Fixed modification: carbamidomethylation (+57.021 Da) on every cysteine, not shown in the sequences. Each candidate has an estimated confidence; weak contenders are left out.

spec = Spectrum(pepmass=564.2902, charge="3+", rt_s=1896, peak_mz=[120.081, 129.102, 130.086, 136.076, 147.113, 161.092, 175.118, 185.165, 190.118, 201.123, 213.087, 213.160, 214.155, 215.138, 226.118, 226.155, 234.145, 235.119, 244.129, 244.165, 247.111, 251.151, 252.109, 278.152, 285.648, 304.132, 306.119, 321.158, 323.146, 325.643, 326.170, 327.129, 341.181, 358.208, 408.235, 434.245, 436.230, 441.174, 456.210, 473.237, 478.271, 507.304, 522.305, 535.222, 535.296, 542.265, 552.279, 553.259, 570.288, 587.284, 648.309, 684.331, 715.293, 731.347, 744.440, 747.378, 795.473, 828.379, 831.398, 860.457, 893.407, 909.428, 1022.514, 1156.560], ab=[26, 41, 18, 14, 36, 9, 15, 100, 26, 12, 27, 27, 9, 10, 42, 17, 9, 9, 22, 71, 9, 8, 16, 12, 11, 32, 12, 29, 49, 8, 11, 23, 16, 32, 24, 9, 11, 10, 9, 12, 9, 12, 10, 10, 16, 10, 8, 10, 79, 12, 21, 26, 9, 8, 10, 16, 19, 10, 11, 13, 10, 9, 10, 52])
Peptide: VLANHPDIFNPDNPK 0.99
Mods: none
Molecular formula: C76H115N21O23
Calculated mass: 1689.8475 Da
Precursor error: +0.8 ppm
Bond coverage: 10 of 14
Source protein: Double-strand break repair protein MRE11 (MRE11, P49959)
Position in protein: 313-327
Order not fixed by the main ion series: V1-L2, A3-H5, P6-D7
Ion assignments:
| m/z | ion |
|---|---|
| 120.081 | F immonium |
| 129.102 | y1-H2O |
| 130.086 | y1-NH3 |
| 147.113 | y1 |
| 185.165 | a2 |
| 213.087 | internal PD |
| 213.160 | b2 |
| 226.155 | y2-H2O |
| 235.119 | internal HP |
| 244.165 | y2 |
| 252.109 | internal NH |
| 285.648 | y5(2+) |
| 323.146 | internal ANH |
| 326.170 | internal PDI |
| 327.129 | internal NPD |
| 341.181 | y3-NH3 |
| 358.208 | y3 |
| 436.230 | internal LANH |
| 441.174 | internal NPDN |
| 456.210 | y4-NH3 |
| 473.237 | y4 |
| 507.304 | a5 |
| 535.296 | b5 |
| 552.279 | y5-H2O |
| 553.259 | y5-NH3 |
| 570.288 | y5 |
| 587.284 | internal PDIFN |
| 684.331 | y6 |
| 731.347 | y13-NH3(2+) |
| 747.378 | b7 |
| 831.398 | y7 |
| 860.457 | b8 |
| 1156.560 | y10 |

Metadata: Taxon: Homo sapiens. The sample: clinical group: histologically normal; time: adult; material: monocytes; extract: basic reversed-phase peptide fractionation; method: basic reversed-phase fractionation, LTQ Orbitrap Elite; fraction: 27. Ions fragmented via HCD.